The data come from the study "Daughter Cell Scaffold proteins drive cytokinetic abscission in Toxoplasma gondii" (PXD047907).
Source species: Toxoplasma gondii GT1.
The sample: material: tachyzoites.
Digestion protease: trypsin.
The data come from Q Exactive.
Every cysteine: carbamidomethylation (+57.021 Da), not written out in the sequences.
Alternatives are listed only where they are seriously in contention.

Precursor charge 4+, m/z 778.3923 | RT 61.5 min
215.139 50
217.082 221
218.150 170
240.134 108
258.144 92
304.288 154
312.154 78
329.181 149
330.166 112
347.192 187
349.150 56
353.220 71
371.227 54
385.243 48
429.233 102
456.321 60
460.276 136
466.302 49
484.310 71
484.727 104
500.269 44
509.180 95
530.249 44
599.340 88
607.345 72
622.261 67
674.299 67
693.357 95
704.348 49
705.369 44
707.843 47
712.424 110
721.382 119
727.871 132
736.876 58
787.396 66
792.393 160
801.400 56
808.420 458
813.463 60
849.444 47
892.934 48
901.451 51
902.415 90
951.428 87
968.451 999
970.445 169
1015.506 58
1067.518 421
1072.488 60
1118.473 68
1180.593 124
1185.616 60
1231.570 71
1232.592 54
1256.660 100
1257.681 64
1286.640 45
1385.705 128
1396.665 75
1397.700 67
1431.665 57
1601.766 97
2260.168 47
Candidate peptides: {"VASLLDITKDEAESEISELVCSNFIEAK": "99%"}
PTMs: only the fixed ones; Formula: C134H220N32O50S; Mass error: +0.8 ppm; Bond coverage: 22 of 27; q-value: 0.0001; Neutral mass: 3109.540 Da; Stretches of unproven order: V1-S3, K9-E11, A27-K28
Assignments:
215.139 50 int IT
217.082 221 int ES
218.150 170 y2
240.134 108 b3-H2O
258.144 92 b3
304.288 154 none
312.154 78 none
329.181 149 y3-H2O
330.166 112 y3-NH3
347.192 187 y3
349.150 56 int SNF
353.220 71 b4-H2O
371.227 54 b4
385.243 48 int ASLL
429.233 102 int SLLD
456.321 60 none
460.276 136 y4
466.302 49 b5-H2O
484.310 71 b5
484.727 104 y8²⁺
500.269 44 none
509.180 95 int CSNF
530.249 44 none
599.340 88 b6
607.345 72 y5
622.261 67 none
674.299 67 none
693.357 95 b13²⁺
704.348 49 y6-NH3
705.369 44 none
707.843 47 none
712.424 110 b7
721.382 119 y6
727.871 132 b14-H2O²⁺
736.876 58 b14²⁺
787.396 66 none
792.393 160 b15-H2O²⁺
801.400 56 b15²⁺
808.420 458 y7
813.463 60 b8
849.444 47 b16-NH3²⁺
892.934 48 b17-NH3²⁺
901.451 51 b17²⁺
902.415 90 none
951.428 87 y8-NH3
968.451 999 y8
970.445 169 none
1015.506 58 none
1067.518 421 y9
1072.488 60 none
1118.473 68 none
1180.593 124 y10
1185.616 60 b11
1231.570 71 none
1232.592 54 none
1256.660 100 b12
1257.681 64 none
1286.640 45 none
1385.705 128 b13
1396.665 75 y12
1397.700 67 none
1431.665 57 none
1601.766 97 b15
2260.168 47 none